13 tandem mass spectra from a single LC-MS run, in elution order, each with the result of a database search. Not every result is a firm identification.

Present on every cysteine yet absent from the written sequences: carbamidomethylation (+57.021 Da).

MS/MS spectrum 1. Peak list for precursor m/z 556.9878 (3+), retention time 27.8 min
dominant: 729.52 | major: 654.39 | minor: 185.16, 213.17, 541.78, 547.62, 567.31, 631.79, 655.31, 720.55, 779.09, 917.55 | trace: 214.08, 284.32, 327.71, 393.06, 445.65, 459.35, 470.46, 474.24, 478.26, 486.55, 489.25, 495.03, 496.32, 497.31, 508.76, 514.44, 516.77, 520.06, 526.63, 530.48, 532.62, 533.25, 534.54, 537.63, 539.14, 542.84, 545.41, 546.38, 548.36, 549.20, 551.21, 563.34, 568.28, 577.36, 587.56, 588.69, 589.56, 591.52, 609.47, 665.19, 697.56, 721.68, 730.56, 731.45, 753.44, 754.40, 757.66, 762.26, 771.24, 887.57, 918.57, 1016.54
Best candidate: KTQHPFLAHLLAHR
Est. probability: 0.30
Matched peaks:
y6-NH3: 729.52
y12 2+: 720.55
b2-NH3: 213.17
y5-H2O: 591.52
y4: 496.32
y5: 609.47
y6-NH3 13C: 730.56

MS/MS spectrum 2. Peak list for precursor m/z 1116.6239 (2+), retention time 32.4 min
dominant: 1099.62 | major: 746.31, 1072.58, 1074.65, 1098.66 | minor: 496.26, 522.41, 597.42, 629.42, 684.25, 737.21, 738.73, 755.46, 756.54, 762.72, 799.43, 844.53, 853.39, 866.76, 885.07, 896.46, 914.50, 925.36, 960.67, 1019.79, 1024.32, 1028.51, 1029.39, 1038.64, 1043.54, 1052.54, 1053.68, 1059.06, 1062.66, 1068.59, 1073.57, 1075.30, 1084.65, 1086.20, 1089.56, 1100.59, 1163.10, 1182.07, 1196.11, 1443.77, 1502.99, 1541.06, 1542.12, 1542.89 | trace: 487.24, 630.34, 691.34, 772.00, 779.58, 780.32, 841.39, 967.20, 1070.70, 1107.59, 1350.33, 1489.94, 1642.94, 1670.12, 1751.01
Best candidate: [Acetyl]-MTVNLGMPTPPIPTLAPRRK
Est. probability: 0.65
Matched peaks:
b10: 1084.65
y13: 1443.77
prec-H2O 2+: 1107.59
y7: 841.39

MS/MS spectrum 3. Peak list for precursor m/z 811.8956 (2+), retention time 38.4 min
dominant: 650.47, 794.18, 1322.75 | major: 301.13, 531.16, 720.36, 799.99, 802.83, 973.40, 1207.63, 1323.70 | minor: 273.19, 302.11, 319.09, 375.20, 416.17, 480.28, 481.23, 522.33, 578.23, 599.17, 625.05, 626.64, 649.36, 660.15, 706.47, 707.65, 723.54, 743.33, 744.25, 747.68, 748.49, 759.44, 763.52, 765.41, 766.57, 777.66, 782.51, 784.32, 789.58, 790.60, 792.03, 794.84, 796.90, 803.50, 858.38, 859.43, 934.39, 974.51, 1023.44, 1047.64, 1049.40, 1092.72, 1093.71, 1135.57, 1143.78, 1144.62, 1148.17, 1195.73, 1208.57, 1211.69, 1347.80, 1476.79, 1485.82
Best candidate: no confident match

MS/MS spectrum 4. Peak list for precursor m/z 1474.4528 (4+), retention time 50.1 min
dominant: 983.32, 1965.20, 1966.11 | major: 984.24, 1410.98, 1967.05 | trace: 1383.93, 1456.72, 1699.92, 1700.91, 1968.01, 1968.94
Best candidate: none found

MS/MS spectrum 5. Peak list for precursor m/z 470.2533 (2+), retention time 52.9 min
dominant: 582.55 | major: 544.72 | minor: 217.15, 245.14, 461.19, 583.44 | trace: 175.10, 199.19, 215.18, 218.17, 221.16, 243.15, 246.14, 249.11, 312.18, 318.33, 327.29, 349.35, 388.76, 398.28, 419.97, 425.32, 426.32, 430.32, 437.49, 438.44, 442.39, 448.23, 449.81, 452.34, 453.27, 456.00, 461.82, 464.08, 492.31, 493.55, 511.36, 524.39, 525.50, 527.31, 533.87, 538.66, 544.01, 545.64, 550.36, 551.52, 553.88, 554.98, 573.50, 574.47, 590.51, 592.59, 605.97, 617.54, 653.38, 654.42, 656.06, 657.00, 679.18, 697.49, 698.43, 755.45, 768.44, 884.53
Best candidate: no confident match

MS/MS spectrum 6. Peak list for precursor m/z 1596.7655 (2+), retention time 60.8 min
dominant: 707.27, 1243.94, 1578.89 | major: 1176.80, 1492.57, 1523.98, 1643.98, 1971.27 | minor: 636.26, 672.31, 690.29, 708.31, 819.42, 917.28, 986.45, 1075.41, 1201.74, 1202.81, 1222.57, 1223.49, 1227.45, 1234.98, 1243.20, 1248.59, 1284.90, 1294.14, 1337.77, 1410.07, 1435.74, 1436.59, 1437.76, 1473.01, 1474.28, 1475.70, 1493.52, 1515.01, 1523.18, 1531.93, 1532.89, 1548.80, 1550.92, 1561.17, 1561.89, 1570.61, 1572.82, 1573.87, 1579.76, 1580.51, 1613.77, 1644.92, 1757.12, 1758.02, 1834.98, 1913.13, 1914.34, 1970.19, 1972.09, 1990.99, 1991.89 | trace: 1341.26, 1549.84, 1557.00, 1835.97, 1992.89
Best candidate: no reliable match

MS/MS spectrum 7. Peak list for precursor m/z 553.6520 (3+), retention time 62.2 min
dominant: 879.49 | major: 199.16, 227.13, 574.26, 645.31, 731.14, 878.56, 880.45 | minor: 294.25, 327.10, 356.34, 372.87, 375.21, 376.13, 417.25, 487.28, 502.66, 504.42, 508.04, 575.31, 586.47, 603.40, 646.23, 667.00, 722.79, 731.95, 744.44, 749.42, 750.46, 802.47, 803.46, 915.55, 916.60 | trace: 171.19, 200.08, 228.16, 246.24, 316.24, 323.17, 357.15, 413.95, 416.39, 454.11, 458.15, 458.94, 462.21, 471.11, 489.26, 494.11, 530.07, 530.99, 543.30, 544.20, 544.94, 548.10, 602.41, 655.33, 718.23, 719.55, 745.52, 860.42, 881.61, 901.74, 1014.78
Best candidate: no reliable match

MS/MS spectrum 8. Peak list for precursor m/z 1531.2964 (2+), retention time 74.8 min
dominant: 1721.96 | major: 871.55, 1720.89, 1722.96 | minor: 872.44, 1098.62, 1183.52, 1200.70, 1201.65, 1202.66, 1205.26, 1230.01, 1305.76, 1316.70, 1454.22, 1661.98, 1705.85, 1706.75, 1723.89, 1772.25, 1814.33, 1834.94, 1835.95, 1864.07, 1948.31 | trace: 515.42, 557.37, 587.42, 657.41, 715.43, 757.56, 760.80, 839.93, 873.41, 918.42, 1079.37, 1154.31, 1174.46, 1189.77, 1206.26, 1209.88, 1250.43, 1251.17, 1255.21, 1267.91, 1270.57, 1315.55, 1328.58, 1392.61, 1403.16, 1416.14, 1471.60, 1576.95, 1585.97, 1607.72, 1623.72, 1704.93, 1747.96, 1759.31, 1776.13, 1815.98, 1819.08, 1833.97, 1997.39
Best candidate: AIESIELPVYLLPGNHDSLEPGNIWER
Est. probability: 0.85
Chemical formula: C139H213N35O43
Calculated monoisotopic mass: 3060.5557 Da
Precursor mass error: +7.4 ppm
Source protein: Nuclease SbcCD subunit D (H641_02803, U1GLA4)
Species: Cutibacterium granulosum
Matched peaks:
y15: 1720.89
y7: 871.55
y7 13C: 872.44
y10: 1200.70
y10 13C: 1201.65
y10-NH3: 1183.52
y16 13C: 1834.94
y6-NH3: 757.56
y11: 1315.55
y16: 1833.97
y16-H2O: 1815.98
y14: 1623.72

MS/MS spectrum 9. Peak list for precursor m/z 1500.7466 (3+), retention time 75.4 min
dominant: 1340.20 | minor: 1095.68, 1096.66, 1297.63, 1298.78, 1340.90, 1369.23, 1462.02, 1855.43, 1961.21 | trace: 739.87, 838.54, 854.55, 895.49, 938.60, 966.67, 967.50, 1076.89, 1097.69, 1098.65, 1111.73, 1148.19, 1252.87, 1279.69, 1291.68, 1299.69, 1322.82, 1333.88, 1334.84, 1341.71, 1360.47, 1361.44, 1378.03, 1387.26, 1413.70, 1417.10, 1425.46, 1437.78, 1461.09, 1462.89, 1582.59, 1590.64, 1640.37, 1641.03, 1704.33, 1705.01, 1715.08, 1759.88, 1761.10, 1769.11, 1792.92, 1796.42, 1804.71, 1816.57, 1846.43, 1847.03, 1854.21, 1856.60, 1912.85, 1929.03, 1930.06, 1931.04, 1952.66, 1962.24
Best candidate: no confident match

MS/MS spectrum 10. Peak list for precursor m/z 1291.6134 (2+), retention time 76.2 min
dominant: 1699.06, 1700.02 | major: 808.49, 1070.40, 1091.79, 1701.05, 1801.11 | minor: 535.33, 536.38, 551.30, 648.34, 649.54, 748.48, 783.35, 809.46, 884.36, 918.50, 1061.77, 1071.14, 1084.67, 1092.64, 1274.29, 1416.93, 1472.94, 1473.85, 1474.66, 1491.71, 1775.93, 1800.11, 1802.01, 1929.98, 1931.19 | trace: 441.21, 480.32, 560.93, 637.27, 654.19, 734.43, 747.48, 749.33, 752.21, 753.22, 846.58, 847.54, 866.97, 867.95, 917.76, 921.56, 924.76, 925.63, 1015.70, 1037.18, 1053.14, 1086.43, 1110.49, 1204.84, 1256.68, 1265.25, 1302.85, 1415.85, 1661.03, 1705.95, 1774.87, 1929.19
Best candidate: no confident match

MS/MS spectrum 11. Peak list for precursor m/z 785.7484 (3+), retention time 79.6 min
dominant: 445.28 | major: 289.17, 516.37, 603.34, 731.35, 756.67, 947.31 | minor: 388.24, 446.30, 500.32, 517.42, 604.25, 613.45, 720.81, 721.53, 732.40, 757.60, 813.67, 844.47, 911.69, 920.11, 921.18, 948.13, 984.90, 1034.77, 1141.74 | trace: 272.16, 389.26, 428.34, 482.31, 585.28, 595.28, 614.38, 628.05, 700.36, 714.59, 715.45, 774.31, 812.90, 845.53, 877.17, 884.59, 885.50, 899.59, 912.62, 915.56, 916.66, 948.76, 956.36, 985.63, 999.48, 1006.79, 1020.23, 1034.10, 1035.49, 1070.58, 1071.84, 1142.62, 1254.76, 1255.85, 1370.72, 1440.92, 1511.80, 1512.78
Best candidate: none found

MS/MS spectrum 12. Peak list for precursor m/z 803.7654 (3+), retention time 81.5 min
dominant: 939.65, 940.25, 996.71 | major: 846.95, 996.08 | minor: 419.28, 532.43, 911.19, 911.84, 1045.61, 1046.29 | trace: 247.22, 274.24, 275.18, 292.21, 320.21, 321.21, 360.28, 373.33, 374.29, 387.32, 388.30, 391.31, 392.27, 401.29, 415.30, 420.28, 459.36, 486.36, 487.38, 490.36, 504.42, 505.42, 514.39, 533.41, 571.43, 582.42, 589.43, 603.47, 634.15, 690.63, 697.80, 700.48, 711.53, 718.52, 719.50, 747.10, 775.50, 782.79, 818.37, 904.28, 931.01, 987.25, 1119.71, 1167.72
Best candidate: none found

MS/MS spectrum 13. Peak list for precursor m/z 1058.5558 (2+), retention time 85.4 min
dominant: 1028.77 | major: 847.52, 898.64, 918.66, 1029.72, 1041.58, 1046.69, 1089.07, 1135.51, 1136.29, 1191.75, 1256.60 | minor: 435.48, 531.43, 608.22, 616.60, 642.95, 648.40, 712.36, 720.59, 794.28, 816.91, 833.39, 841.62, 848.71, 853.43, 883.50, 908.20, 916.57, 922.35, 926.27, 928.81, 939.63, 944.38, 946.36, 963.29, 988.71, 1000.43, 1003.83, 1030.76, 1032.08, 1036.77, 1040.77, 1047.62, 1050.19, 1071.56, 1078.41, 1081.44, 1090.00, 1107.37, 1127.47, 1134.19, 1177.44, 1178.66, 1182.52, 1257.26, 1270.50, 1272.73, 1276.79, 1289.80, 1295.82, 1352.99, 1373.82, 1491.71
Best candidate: no peptide assigned

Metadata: The specimen is from Cutibacterium granulosum DSM 20700. Digest: trypsin. Fragment spectra were generated by CID and measured on Orbitrap Fusion Lumos. Expect fragment mass errors of up to 0.5 m/z.